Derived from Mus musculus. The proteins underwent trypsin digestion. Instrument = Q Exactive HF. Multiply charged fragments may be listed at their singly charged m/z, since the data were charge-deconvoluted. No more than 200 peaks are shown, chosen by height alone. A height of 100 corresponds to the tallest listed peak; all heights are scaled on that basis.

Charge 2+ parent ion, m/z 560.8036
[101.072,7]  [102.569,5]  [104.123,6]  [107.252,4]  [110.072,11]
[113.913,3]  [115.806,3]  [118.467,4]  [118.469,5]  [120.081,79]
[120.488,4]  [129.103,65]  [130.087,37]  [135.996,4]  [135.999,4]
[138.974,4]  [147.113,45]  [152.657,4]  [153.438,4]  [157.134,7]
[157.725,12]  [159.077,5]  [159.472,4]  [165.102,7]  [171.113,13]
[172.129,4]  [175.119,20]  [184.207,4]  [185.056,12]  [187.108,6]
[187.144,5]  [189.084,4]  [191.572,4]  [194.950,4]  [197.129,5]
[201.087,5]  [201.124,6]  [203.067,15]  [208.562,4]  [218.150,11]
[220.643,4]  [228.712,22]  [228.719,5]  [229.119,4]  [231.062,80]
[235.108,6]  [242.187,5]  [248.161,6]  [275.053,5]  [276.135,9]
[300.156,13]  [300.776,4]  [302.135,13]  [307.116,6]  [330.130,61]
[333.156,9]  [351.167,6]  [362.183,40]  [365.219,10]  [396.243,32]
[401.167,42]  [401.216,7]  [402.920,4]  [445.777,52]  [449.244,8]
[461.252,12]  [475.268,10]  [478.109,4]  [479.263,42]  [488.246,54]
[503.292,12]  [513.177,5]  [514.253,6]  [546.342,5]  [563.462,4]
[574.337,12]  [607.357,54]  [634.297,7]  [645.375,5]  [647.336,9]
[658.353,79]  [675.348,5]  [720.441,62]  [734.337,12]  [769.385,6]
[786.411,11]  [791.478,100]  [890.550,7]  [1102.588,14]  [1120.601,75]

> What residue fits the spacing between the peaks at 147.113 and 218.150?
gap=71.037; residue=alanine (A); residue mass=71.037

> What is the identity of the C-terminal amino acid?
K (lysine).

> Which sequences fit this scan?
DDVALKNFAK
How sure: 99%

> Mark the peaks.
120.081 = immonium F | 129.103 = y1-H2O | 130.087 = y1-NH3 | 147.113 = y1 | 171.113 = internal VA | 201.124 = y2-NH3 | 203.067 = a2 | 218.150 = y2 | 231.062 = b2 | 242.187 = internal LK | 302.135 = a3 | 330.130 = b3 | 333.156 = internal NFA | 365.219 = y3 | 396.243 = y7 2+ | 401.167 = b4 | 445.777 = y8 2+ | 461.252 = y4-H2O | 479.263 = y4 | 503.292 = y9 2+ | 514.253 = b5 | 607.357 = y5 | 720.441 = y6 | 791.478 = y7 | 890.550 = y8 | 1120.601 = parent

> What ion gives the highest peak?
The signal at m/z 791.478 corresponds to y7, namely the last 7 residues (ALKNFAK), charge 1+.